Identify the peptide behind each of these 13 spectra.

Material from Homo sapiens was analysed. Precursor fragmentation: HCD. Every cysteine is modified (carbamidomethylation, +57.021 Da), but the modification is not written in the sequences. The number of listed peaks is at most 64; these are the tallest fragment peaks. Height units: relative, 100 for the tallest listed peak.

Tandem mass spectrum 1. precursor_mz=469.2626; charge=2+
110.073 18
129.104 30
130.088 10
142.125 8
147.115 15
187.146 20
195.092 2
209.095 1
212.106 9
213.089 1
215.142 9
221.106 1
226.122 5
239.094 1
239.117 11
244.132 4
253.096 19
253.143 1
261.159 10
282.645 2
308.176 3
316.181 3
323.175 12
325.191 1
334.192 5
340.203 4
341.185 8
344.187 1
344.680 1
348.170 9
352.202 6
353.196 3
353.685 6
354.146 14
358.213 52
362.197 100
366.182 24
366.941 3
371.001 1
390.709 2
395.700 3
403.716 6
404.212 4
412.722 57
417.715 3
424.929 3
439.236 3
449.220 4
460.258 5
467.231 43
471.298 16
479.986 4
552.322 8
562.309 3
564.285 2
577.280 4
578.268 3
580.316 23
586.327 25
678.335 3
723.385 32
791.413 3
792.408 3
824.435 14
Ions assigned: 147.115 y1 | 261.159 y2 | 358.213 y3 | 471.298 y4 | 586.327 y5 | 723.385 y6 | 362.197 y6++ | 824.435 y7 | 412.722 y7++ | 215.142 b2 | 352.202 b3 | 467.231 b4 | 580.316 b5 | 791.413 b7 | 129.104 y1-H2O | 130.088 y1-NH3 | 244.132 y2-NH3 | 340.203 y3-H2O | 341.185 y3-NH3 | 353.196 y6-H2O++ | 353.685 y6-NH3++ | 403.716 y7-H2O++ | 404.212 y7-NH3++ | 334.192 b3-H2O | 449.220 b4-H2O | 562.309 b5-H2O | 187.146 a2 | 439.236 a4 | 552.322 a5 | 460.258 p-H2O++ | 212.106 int. PN | 221.106 int. TH-H2O | 239.117 int. TH | 253.096 int. HD | 325.191 int. IPN | 354.146 int. THD | 366.182 int. HDI | 110.073 imm. H
Sequence: ITHDIPNK
Reliability: firm
Other candidates: none close

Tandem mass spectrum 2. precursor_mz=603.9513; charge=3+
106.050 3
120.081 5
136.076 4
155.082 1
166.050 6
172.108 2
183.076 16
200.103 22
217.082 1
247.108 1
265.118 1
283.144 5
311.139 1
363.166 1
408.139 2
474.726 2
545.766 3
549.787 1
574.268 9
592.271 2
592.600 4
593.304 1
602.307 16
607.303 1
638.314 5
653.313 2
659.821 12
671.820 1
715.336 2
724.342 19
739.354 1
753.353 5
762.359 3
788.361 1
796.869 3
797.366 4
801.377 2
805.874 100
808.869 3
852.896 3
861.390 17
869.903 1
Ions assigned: 106.050 y1 | 545.766 y10++ | 602.307 y11++ | 659.821 y12++ | 724.342 y13++ | 805.874 y14++ | 869.903 y15++ | 200.103 b2 | 363.166 b3 | 852.896 b15++ | 217.082 y2-H2O | 593.304 y11-H2O++ | 715.336 y13-H2O++ | 796.869 y14-H2O++ | 797.366 y14-NH3++ | 861.390 y15-NH3++ | 183.076 b2-NH3 | 172.108 a2 | 408.139 int. YED | 136.076 imm. Y
Sequence: AQYEDIANRSRAEAES
Reliability: good
Other candidates: none close

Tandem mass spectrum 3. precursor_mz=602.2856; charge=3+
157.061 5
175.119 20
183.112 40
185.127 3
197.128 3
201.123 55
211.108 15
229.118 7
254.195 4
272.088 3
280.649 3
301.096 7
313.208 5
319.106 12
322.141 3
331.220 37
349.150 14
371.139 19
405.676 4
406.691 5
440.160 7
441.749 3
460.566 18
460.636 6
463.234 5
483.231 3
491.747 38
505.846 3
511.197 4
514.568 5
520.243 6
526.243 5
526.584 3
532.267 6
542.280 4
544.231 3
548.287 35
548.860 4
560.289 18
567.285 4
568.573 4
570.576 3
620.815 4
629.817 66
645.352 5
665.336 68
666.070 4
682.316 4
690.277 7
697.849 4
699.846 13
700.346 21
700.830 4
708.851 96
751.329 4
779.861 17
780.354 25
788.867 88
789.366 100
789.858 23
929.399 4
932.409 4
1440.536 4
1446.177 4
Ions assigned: 175.119 y1 | 331.220 y2 | 560.289 y4 | 280.649 y4++ | 406.691 y6++ | 463.234 y7++ | 491.747 y8++ | 548.287 y9++ | 629.817 y10++ | 665.336 y11++ | 708.851 y12++ | 788.867 y13++ | 229.118 b2 | 313.208 y2-H2O | 542.280 y4-H2O | 483.231 y8-NH3++ | 620.815 y10-H2O++ | 699.846 y12-H2O++ | 779.861 y13-H2O++ | 780.354 y13-NH3++ | 211.108 b2-H2O | 371.139 b3-H2O | 201.123 a2 | 301.096 int. CSA-H2O | 319.106 int. CSA | 322.141 int. SAY | 700.346 y12-H2O++ 13C | 789.366 y13++ 13C
Sequence: EVCSAYLGLHDNDRR
Reliability: firm
Other candidates: none close

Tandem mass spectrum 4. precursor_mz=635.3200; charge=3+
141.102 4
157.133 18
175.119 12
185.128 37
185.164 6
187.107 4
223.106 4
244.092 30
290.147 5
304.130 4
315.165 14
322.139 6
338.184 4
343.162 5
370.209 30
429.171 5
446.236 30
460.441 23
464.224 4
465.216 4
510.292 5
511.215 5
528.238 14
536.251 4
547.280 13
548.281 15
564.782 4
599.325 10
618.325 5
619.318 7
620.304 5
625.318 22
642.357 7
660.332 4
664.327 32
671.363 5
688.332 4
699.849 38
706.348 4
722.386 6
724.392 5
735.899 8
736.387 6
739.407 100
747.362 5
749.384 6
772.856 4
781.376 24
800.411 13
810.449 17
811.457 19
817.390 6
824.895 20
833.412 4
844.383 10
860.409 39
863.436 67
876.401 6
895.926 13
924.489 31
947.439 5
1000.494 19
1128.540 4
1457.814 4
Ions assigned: 175.119 y1 | 338.184 y2 | 863.436 y8 | 1000.494 y9 | 1128.540 y10 | 564.782 y10++ | 664.327 y12++ | 699.849 y13++ | 781.376 y14++ | 824.895 y15++ | 860.409 y16++ | 895.926 y17++ | 185.128 b2 | 772.856 y14-NH3++ | 660.332 b13-H2O++ | 157.133 a2 | 304.130 int. ASY-H2O | 322.139 int. ASY | 465.216 int. AQQH
Sequence: LAASYAAQQHPQAAASYR
Reliability: firm
Other candidates: none close

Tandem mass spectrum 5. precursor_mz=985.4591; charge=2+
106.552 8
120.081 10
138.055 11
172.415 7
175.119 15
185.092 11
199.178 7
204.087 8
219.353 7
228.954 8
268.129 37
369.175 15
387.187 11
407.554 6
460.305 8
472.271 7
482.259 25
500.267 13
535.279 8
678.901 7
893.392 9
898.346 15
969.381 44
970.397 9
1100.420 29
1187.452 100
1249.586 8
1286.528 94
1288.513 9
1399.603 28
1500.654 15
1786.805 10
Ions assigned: 175.119 y1 | 898.346 y8 | 969.381 y9 | 1100.420 y10 | 1187.452 y11 | 1286.528 y12 | 1399.603 y13 | 1500.654 y14 | 893.392 y17++ | 185.092 int. PS | 387.187 int. PSTT | 500.267 int. PSTTI
Sequence: ALPSTTIVSMACCASGSTR
Reliability: firm
Other candidates: none close

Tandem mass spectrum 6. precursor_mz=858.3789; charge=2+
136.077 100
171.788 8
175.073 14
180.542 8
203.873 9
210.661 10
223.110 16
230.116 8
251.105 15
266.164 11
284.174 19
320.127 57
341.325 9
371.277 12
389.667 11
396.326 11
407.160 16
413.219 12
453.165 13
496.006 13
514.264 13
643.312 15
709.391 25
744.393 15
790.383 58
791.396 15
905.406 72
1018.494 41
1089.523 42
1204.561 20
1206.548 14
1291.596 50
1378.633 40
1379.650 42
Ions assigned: 284.174 y2 | 413.219 y3 | 514.264 y4 | 643.312 y5 | 790.383 y6 | 905.406 y7 | 1018.494 y8 | 1089.523 y9 | 1204.561 y10 | 1291.596 y11 | 1378.633 y12 | 175.073 b2 | 266.164 y2-H2O | 320.127 b3-H2O | 407.160 b4-H2O | 223.110 int. SY-CO | 251.105 int. SY | 453.165 int. YSSD | 136.077 imm. Y
Sequence: SSYSSDALDFETEHK
Reliability: firm
Other candidates: none close

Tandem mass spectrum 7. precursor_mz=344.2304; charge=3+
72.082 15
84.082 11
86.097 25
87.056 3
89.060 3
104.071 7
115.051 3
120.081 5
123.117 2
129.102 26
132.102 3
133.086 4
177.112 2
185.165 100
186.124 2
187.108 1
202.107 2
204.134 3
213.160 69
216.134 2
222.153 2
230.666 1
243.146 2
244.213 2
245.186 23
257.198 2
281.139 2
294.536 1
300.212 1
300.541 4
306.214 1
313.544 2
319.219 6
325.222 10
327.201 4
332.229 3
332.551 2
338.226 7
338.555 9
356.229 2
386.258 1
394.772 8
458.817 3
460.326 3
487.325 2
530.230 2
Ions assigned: 204.134 y2 | 332.229 y3 | 460.326 y4 | 230.666 y4++ | 338.226 y6++ | 394.772 y7++ | 458.817 y8++ | 306.214 y8+++ | 487.325 y9++ | 325.222 y9+++ | 115.051 b2 | 243.146 b3 | 356.229 b4 | 186.124 y2-H2O | 187.108 y2-NH3 | 222.153 y4-NH3++ | 386.258 y7-NH3++ | 87.056 a2 | 338.555 p-NH3+++ | 84.082 imm. K-NH3 | 86.097 imm. L/I
Sequence: GGKLSKKKKG
Reliability: firm
Other candidates: none close

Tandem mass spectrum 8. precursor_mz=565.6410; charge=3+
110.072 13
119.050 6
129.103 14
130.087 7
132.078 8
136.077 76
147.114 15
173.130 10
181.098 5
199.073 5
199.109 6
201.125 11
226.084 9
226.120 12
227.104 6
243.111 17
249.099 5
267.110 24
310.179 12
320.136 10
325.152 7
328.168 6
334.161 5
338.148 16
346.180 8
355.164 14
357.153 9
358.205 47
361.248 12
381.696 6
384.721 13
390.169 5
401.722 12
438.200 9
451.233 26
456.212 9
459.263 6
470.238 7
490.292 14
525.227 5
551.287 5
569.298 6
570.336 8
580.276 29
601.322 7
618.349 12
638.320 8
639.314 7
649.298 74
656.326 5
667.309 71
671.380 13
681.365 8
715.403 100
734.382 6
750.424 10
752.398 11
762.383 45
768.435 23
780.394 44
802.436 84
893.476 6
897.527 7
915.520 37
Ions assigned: 147.114 y1 | 361.248 y3 | 490.292 y4 | 618.349 y5 | 715.403 y6 | 358.205 y6++ | 802.436 y7 | 401.722 y7++ | 915.520 y8 | 267.110 b2 | 338.148 b3 | 451.233 b4 | 226.120 b4++ | 580.276 b5 | 667.309 b6 | 334.161 b6++ | 780.394 b7 | 893.476 b8 | 129.103 y1-H2O | 130.087 y1-NH3 | 601.322 y5-NH3 | 249.099 b2-H2O | 320.136 b3-H2O | 649.298 b6-H2O | 325.152 b6-H2O++ | 762.383 b7-H2O | 381.696 b7-H2O++ | 639.314 a6 | 752.398 a7 | 173.130 int. SI-CO | 201.125 int. SI | 355.164 int. PQE | 456.212 int. PQET | 569.298 int. PQETL | 110.072 imm. H
Sequence: HEALESILSPQETLK
Reliability: firm
Other candidates: none close

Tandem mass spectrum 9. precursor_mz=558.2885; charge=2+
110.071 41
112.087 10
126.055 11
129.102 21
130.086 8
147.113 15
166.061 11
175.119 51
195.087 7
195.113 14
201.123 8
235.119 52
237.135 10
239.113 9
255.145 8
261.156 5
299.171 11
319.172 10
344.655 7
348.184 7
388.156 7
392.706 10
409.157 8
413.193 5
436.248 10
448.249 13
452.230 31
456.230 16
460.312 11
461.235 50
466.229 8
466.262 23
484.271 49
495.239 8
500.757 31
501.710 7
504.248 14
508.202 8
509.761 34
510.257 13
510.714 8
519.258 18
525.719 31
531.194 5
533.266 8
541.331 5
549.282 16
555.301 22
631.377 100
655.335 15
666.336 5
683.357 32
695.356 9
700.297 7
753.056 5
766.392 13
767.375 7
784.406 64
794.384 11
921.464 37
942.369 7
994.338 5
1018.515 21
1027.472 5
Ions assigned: 175.119 y1 | 319.172 y3 | 456.230 y4 | 555.301 y5 | 683.357 y6 | 784.406 y7 | 392.706 y7++ | 921.464 y8 | 461.235 y8++ | 1018.515 y9 | 509.761 y9++ | 195.113 b2 | 666.336 y6-NH3 | 766.392 y7-H2O | 767.375 y7-NH3 | 452.230 y8-H2O++ | 500.757 y9-H2O++ | 549.282 p-H2O++ | 195.087 int. HG | 235.119 int. PH | 237.135 int. VH | 239.113 int. HT | 110.071 imm. H | 112.087 imm. R-NH3
Sequence: PPHTQVHGSR
Reliability: firm
Other candidates: none close

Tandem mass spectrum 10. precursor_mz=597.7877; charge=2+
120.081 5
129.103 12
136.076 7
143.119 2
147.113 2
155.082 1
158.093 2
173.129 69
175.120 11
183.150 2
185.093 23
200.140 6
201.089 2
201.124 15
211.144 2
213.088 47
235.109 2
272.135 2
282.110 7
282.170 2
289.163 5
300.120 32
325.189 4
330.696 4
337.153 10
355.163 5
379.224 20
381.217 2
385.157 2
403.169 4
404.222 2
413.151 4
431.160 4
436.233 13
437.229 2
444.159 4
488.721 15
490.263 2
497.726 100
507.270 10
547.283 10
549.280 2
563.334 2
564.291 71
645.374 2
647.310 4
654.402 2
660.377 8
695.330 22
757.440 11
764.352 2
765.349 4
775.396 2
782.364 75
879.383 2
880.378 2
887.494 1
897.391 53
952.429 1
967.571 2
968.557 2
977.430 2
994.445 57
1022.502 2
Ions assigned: 175.120 y1 | 289.163 y2 | 436.233 y3 | 507.270 y4 | 564.291 y5 | 695.330 y6 | 782.364 y7 | 897.391 y8 | 994.445 y9 | 497.726 y9++ | 201.124 b2 | 158.093 y1-NH3 | 272.135 y2-NH3 | 764.352 y7-H2O | 879.383 y8-H2O | 488.721 y9-H2O++ | 173.129 a2 | 183.150 int. LP-CO | 185.093 int. PD-CO | 211.144 int. LP | 213.088 int. PD | 282.110 int. PDS-H2O | 300.120 int. PDS | 431.160 int. PDSM | 120.081 imm. F
Sequence: SLPDSMGAFNR
Reliability: firm
Other candidates: none close

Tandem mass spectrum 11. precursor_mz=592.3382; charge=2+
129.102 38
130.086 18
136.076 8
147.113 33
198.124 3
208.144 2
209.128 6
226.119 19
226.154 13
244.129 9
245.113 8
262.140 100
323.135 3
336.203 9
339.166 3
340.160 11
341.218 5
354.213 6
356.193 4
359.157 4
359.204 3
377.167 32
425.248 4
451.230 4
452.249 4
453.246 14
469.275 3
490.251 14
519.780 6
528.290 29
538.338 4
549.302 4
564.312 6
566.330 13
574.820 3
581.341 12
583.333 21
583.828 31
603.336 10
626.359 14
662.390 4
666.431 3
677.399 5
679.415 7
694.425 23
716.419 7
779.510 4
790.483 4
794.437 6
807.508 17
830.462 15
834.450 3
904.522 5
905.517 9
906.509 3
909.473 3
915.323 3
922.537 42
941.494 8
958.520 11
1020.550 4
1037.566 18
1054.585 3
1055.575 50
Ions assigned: 147.113 y1 | 262.140 y2 | 377.167 y3 | 490.251 y4 | 603.336 y5 | 716.419 y6 | 830.462 y7 | 958.520 y8 | 1055.575 y9 | 528.290 y9++ | 226.154 b2 | 354.213 b3 | 581.341 b5 | 694.425 b6 | 807.508 b7 | 922.537 b8 | 1037.566 b9 | 129.102 y1-H2O | 130.086 y1-NH3 | 244.129 y2-H2O | 245.113 y2-NH3 | 359.157 y3-H2O | 941.494 y8-NH3 | 519.780 y9-NH3++ | 208.144 b2-H2O | 209.128 b2-NH3 | 336.203 b3-H2O | 451.230 b4-NH3 | 564.312 b5-NH3 | 677.399 b6-NH3 | 790.483 b7-NH3 | 904.522 b8-H2O | 905.517 b8-NH3 | 666.431 a6 | 779.510 a7 | 583.333 p-H2O++ | 583.828 p-NH3++ | 198.124 int. PQ-CO | 226.119 int. PQ | 340.160 int. PQN | 341.218 int. NLL | 356.193 int. QNL | 453.246 int. PQNL | 469.275 int. QNLL | 566.330 int. PQNLL | 679.415 int. PQNLLI
Sequence: KPQNLLIDDK
Reliability: firm
Other candidates: none close

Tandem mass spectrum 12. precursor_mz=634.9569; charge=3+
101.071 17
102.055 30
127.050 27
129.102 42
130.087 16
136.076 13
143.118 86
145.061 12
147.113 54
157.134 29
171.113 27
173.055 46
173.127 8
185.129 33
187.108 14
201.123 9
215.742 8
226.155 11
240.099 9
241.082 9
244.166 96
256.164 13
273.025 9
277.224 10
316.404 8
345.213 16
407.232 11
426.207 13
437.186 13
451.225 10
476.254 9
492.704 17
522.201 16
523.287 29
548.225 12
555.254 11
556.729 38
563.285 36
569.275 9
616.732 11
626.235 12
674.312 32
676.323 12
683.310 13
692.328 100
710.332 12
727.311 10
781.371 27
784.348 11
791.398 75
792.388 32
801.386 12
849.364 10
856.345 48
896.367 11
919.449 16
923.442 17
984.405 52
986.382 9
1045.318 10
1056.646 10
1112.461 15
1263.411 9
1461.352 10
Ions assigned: 147.113 y1 | 244.166 y2 | 345.213 y3 | 476.254 y4 | 563.285 y5 | 692.328 y6 | 791.398 y7 | 919.449 y8 | 801.386 y14++ | 173.055 b1 | 555.254 b4 | 856.345 b7 | 984.405 b8 | 492.704 b8++ | 1112.461 b9 | 556.729 b9++ | 129.102 y1-H2O | 130.087 y1-NH3 | 226.155 y2-H2O | 674.312 y6-H2O | 451.225 y8-H2O++ | 792.388 y14-H2O++ | 548.225 b9-NH3++ | 145.061 a1 | 426.207 int. PRGD | 683.310 int. PRGDEQ | 101.071 imm. Q | 102.055 imm. E
Sequence: (+43.01)-EEPRGDEQQVESMTPK
Reliability: firm
Other candidates: none close

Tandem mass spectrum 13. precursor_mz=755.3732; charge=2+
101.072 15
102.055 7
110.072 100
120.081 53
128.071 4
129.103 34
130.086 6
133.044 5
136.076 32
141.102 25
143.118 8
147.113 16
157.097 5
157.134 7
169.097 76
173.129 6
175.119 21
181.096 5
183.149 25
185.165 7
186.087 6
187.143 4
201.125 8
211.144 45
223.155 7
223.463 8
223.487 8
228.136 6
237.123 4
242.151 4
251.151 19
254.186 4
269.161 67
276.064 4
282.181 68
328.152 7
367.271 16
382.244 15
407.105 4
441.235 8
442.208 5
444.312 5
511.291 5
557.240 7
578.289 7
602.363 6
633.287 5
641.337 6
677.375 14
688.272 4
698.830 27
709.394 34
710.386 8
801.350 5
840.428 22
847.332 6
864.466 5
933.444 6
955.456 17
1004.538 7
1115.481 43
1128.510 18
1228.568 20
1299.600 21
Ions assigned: 269.161 y2 | 382.244 y3 | 511.291 y4 | 709.394 y6 | 840.428 y7 | 955.456 y8 | 1115.481 y9 | 1228.568 y10 | 1299.600 y11 | 698.830 y12++ | 211.144 b2 | 282.181 b3 | 801.350 b7 | 1128.510 b10 | 251.151 y2-H2O | 183.149 a2 | 254.186 a3 | 141.102 int. PA-CO | 169.097 int. PA | 276.064 int. CD | 328.152 int. PTE | 407.105 int. CDM | 441.235 int. PTEL | 557.240 int. PAICD | 578.289 int. PTELH | 102.055 imm. E | 110.072 imm. H | 133.044 imm. C(cam)
Sequence: IPAICDMPTELHI
Reliability: firm
Other candidates: none close